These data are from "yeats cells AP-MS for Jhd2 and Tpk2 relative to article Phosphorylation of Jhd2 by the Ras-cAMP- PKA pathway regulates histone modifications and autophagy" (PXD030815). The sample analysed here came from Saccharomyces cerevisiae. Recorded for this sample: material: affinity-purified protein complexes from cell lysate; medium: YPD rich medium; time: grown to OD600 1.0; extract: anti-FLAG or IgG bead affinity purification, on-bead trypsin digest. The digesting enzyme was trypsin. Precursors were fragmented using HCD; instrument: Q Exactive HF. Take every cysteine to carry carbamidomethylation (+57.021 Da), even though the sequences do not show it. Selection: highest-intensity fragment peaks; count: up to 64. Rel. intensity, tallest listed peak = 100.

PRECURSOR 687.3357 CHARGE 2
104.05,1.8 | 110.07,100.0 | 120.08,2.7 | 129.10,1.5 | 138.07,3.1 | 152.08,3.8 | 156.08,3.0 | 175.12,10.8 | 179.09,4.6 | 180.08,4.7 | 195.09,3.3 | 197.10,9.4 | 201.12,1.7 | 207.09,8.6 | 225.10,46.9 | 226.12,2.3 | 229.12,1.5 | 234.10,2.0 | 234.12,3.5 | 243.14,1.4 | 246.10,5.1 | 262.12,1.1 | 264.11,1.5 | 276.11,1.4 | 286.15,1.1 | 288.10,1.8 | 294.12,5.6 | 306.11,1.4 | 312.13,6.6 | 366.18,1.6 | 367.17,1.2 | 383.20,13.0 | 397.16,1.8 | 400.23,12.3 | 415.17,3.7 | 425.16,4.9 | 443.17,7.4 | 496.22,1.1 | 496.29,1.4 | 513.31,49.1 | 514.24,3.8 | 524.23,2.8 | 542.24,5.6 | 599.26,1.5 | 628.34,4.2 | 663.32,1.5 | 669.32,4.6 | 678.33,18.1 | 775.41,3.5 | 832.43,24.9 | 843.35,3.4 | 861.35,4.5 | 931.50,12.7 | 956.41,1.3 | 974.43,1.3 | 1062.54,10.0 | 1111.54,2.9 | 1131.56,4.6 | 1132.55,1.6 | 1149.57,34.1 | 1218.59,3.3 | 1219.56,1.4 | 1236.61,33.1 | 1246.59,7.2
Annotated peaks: 175.12 y1 +R, 400.23 y3 +PQ, 513.31 y4 +L, 628.34 y5 +D, 775.41 y6 +F, 832.43 y7 +G, 931.50 y8 +V, 1062.54 y9 +M, 1149.57 y10 +S, 1236.61 y11 +S, 225.10 b2 +HS, 312.13 b3 +S, 443.17 b4 +M, 542.24 b5 +V, 599.26 b6 +G, 861.35 b8 +FD, 286.15 y2-NH3, 383.20 y3-NH3, 496.29 y4-NH3, 1131.56 y10-H2O, 1132.55 y10-NH3, 1218.59 y11-H2O, 207.09 b2-H2O, 294.12 b3-H2O, 425.16 b4-H2O, 524.23 b5-H2O, 843.35 b8-H2O, 197.10 a2, 415.17 a4, 514.24 a5, 678.33 p-H2O(2+), 201.12 DL-CO internal, 229.12 DL internal, 288.10 SSM-H2O internal, 306.11 SSM internal, 104.05 imm. M, 110.07 imm. H, 120.08 imm. F
Suggested sequence: HSSMVGFDLPQR
Est. probability: 99%
Elemental formula: C59H92N18O18S; Calculated mass: 1372.6558 Da; Error: +0.8 ppm; Backbone bonds with an ion: 10 of 11; Protein match: Phosphoglycerate kinase (PGK1, P00560); Position in protein: 171-182; Neutral mass: 1372.657 Da